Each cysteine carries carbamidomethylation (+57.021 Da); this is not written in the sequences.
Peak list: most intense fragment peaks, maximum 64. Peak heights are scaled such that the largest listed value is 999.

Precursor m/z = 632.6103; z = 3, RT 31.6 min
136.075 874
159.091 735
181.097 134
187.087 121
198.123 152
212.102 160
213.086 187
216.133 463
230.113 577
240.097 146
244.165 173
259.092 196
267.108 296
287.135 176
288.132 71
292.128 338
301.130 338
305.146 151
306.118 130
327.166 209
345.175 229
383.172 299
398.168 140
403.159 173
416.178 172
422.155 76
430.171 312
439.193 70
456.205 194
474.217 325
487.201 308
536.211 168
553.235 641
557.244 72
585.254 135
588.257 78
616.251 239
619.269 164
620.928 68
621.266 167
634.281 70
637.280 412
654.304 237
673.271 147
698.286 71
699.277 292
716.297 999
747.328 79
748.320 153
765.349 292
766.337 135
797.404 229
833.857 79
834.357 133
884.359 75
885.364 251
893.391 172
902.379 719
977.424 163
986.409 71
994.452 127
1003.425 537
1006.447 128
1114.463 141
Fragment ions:
y2 +PN 230.11
y3 +G 287.14
y4 +E 416.18
y5 +H 553.24
y6 +Y 716.30
y7 +W 902.38
y8 +T 1003.43
b2 +SK 216.13
b3 +E 345.18
b4 +E 474.22
b5 +Y 637.28
b6 2+ +Q 383.17
b7 +Q 893.39
b8 +T 994.45
b13 2+ 833.86
y2-H2O 212.10
y2-NH3 213.09
y4-H2O 398.17
y5-NH3 536.21
y6-H2O 698.29
y6-NH3 699.28
y7-H2O 884.36
y9-NH3 1114.46
y9-H2O 2+ 557.24
y10-H2O 2+ 621.27
b2-H2O 198.12
b3-H2O 327.17
b4-H2O 456.21
b5-H2O 619.27
b6-H2O 747.33
b6-NH3 748.32
b8-NH3 977.42
internal EE 259.09
internal HE 267.11
internal TW 288.13
internal YQ 292.13
internal YH 301.13
internal EEY 422.16
internal YHE 430.17
internal TWYH 588.26
internal WYHE 616.25
imm. Y 136.08
imm. W 159.09
b13 2+ M+1 834.36
Best hit: SKEEYQQTWYHEGPN (0.99)
Species: Homo sapiens; Order not shown by the fragments: S1-K2, P14-N15

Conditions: The sample is from Homo sapiens. Sample details: strain: K562; treatment: none (nuclear proteome); extract: nuclear extract, FASP digest; method: label-free, SAX fractionation; fraction: SAX pH 4. The peptide ions were fragmented by HCD.